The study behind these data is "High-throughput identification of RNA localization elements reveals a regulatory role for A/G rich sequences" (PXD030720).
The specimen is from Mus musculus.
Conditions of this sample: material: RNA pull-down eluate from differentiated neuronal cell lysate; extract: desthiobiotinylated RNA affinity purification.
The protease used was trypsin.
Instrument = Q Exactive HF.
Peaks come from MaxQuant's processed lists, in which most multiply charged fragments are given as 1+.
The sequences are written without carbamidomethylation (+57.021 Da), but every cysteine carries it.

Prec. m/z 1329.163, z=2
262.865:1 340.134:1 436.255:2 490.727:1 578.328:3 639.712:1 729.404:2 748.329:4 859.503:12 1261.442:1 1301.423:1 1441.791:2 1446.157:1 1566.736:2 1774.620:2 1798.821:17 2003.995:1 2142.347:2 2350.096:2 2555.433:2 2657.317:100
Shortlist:
1) DYTRPDLPSGDGQPALDPAIAAAFAK: low, 60%
Precursor neutral mass: 2656.311 Da
Explained peaks:
| m/z | ion |
|---|---|
| 436.255 | y(4) |
| 578.328 | y(6) |
| 859.503 | y(9) |
| 748.329 | b(6) |
| 1798.821 | b(17) |
| 2657.317 | precursor |